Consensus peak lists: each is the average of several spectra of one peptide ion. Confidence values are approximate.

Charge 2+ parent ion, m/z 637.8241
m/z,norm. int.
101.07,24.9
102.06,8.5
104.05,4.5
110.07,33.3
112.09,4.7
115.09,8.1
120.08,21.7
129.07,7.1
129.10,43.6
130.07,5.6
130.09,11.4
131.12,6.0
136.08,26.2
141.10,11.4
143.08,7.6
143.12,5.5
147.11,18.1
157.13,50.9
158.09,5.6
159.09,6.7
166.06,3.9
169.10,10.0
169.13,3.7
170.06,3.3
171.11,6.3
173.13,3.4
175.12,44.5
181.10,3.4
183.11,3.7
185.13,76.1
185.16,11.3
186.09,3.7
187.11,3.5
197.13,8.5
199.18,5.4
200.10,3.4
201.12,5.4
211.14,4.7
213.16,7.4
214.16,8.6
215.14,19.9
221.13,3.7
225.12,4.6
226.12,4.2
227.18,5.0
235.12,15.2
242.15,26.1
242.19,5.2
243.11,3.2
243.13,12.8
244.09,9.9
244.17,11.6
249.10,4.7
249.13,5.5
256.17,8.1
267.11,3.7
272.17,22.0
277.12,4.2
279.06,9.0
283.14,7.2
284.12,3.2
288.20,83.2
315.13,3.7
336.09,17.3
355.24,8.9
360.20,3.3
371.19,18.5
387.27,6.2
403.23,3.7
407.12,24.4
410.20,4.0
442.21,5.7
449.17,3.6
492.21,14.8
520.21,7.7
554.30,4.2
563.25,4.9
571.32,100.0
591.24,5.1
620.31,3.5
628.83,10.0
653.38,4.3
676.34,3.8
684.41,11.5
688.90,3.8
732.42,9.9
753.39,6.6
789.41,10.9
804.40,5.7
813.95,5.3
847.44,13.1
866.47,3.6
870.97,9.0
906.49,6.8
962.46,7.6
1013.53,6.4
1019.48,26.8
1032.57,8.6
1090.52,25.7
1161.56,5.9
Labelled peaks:
ion	m/z
Imm-M	104.05
Imm-R-NH3	112.09
a2	157.13
y1-NH3	158.09
y1	175.12
b2	185.13
AAG internal	200.10
AGD internal	244.09
b3	256.17
PAD internal	284.12
y2	288.20
AAGD internal	315.13
GDM[Dioxidation] internal	336.09
y3	403.23
AGDM[Dioxidation] internal	407.12
b5-H2O	410.20
GDM[Dioxidation]I internal	449.17
a6	563.25
y5	571.32
b6	591.24
y6	684.41
y7	847.44
y8	962.46
y9	1019.48
y10	1090.52
y11	1161.56
Possible peptides:
1. LAAGDM[Dioxidation]IPADLR: 0.99
Formula: C53H91N15O19S
Calculated mass: 1273.6336 Da
Bonds covered: 10 of 11
Source protein: Magnesium-transporting ATPase, P-type 1 (mgtA, P0ABB8)
Residues: 187-198
Organism: Escherichia coli
Residues whose order the peaks leave open: P8-A9

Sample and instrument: Source organism: Escherichia coli. The data were collected using HCD fragmentation.